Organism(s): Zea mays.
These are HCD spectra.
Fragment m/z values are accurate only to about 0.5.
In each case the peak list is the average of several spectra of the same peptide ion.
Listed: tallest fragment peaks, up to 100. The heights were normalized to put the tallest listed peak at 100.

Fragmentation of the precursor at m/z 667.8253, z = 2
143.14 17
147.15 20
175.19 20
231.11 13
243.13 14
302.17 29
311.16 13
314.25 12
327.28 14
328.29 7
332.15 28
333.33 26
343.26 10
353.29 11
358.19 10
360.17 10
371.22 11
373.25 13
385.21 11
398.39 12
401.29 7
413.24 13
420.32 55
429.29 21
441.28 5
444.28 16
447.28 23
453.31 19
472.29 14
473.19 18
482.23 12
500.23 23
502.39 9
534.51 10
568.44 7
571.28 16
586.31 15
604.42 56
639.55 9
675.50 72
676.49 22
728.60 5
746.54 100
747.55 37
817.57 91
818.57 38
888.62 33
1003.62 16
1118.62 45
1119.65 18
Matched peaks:
y1	147.15
y3	333.33
y4	420.32
y6	604.42
y7	675.50
y8	746.54
y9	817.57
y10	888.62
y11	1003.62
y11²⁺	502.39
y12	1118.62
b3	332.15
b4	447.28
y8-H2O	728.60
b3-H2O	314.25
b4-H2O	429.29
b5-H2O	500.23
b6-H2O	571.28
y7+i	676.49
y8+i	747.55
y9+i	818.57
y12+i	1119.65
Sequence: SEDDAAAAALSVSK, firm, 99%
Modified residues: none | Elemental formula: C54H91N15O24 | Calculated mass: 1333.6361 Da | Order not shown by the fragments: S1-E2, A9-L10, V12-S13